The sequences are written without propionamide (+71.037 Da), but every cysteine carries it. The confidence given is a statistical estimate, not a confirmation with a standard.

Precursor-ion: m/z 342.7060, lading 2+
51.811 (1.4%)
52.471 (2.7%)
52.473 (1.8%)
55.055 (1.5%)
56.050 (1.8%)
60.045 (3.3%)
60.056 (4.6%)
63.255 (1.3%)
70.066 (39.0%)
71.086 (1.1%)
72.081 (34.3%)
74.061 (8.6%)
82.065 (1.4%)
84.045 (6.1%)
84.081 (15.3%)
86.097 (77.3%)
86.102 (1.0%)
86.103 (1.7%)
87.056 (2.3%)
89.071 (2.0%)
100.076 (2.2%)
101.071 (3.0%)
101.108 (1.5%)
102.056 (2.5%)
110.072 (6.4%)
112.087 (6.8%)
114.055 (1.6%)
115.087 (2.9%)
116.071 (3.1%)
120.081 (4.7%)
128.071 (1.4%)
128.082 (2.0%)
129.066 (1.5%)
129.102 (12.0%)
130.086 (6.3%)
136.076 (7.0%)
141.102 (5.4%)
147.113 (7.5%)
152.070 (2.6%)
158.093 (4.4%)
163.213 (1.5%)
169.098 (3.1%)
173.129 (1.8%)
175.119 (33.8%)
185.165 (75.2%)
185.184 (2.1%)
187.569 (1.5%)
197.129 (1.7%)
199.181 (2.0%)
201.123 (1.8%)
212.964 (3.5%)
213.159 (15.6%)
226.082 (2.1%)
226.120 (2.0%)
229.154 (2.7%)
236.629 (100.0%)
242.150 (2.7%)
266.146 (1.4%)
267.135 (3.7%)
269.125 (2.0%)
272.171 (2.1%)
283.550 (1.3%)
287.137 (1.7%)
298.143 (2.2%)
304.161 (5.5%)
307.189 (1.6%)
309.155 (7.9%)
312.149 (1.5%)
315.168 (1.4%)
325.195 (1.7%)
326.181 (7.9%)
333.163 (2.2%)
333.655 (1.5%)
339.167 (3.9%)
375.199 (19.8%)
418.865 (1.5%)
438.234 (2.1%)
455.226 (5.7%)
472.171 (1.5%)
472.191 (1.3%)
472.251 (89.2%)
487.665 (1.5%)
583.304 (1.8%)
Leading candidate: VIPGNGK
Confidence: toss-up, 60%
Could also be: something else - toss-up, 40%
Measured neutral mass: 683.397 Da
Annotated peaks: P immonium 70.066, V immonium 72.081, K-NH3 immonium 84.081, L/I immonium 86.097, N immonium 87.056, K immonium 101.108, y1-H2O 129.102, y1-NH3 130.086, y1 147.113, a2 185.165, b2 213.159, y5^2+ 236.629, internal-PGN 269.125, y4 375.199, y5-NH3 455.226, y5 472.251

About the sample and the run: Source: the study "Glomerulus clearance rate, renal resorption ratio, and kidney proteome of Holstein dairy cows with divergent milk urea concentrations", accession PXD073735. The sample was sourced from Bos taurus. Recorded for this sample: strain: German Holstein; material: kidney cortex and medulla; medium: total mixed ration, 15% crude protein. Proteins were proteolysed with trypsin. Spectra were acquired on Q Exactive HF.